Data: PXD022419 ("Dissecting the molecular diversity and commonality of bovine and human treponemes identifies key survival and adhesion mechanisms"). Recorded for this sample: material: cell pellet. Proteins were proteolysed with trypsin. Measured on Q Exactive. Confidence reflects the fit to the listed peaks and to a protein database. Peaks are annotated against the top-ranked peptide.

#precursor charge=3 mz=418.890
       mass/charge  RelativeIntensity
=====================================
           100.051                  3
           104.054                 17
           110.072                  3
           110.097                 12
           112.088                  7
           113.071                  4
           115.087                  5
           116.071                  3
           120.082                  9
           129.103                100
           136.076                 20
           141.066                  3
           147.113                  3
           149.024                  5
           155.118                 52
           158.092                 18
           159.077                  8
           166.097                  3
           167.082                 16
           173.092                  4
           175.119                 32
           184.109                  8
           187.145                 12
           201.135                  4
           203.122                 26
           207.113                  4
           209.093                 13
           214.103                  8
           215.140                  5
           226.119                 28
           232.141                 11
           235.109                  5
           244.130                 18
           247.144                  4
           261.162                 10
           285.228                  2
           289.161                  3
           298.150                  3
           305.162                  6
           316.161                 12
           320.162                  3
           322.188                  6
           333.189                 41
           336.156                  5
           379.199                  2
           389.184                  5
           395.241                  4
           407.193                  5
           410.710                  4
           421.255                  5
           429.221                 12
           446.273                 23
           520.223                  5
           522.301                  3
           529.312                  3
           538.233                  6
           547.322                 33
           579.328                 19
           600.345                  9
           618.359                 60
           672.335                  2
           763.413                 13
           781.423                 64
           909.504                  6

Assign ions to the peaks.
104.054 -> imm. M, 112.088 -> imm. R-NH3, 136.076 -> imm. Y, 141.066 -> int(TG-H2O), 158.092 -> y1-NH3, 159.077 -> int(TG), 173.092 -> int(AT), 175.119 -> y1, 187.145 -> int(TL-CO), 203.122 -> a2, 207.113 -> int(YA-CO), 215.140 -> int(TL), 232.141 -> y2, 235.109 -> int(YA), 244.130 -> int(DK), 316.161 -> y3-NH3, 333.189 -> y3, 336.156 -> int(YAT), 407.193 -> int(DKY), 446.273 -> y4, 529.312 -> y5-H2O, 538.233 -> int(MDKY), 547.322 -> y5, 600.345 -> y6-H2O, 618.359 -> y6, 763.413 -> y7-H2O, 781.423 -> y7

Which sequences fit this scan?
VMDKYATLTGR [0.99]

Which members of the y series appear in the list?
y1, y2, y3, y4, y5, y6 and y7.

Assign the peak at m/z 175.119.
The peak at m/z 175.119 is y1: the last residue (R), charge 1+.

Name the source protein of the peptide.
Pyruvate:ferredoxin (Flavodoxin) oxidoreductase (HMPREF9195_00206, A0AA87NRN2, Treponema medium), residues 247 to 257.